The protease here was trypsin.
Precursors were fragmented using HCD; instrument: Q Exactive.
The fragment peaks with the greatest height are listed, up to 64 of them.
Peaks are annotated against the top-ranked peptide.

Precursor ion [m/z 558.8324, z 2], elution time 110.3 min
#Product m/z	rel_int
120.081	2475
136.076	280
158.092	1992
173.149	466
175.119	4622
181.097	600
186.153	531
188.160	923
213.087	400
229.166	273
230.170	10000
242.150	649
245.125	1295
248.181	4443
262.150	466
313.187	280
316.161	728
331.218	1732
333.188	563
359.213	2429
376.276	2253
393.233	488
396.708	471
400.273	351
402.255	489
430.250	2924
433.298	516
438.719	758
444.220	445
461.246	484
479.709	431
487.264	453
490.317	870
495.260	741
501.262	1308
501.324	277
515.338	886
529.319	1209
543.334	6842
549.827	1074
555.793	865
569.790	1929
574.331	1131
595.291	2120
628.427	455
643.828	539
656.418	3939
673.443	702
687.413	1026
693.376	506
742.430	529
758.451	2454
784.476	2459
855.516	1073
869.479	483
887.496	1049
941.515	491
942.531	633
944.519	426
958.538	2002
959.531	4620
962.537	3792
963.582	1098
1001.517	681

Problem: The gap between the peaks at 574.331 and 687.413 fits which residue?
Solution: The interval measures 113.082 and matches leucine or isoleucine (L/I), residue mass 113.084.

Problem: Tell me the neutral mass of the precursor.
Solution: The m/z less the proton mass (1.00728), all multiplied by 2, is 1115.650 Da.

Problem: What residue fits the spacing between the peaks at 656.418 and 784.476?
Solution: The residue matching the gap of 128.058 is glutamine (Q), residue mass 128.059.

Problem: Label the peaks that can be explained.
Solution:
175.119  y1
262.150  y2
333.188  y3
461.246  y4
574.331  y5
687.413  y6
758.451  y7
359.213  b1
430.250  b2
543.334  b3
656.418  b4
784.476  b5
855.516  b6
158.092  y1-NH3
245.125  y2-NH3
316.161  y3-NH3
444.220  y4-NH3
331.218  a1
402.255  a2
515.338  a3
628.427  a4
549.827  p-H2O++
242.150  int(LQ)
313.187  int(LQA)
230.170  intact tag

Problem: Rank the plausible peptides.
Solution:
1. (tmt)-EALLQASR (near certain, 99%)

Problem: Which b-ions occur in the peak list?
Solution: b1, b2, b3, b4, b5 and b6.

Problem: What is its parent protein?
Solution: Moesin (MSN, P26038), residues 401 to 408.

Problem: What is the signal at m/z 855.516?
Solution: Assignment for m/z 855.516: b6, i.e. the first 6 residues (EALLQA), charge 1+.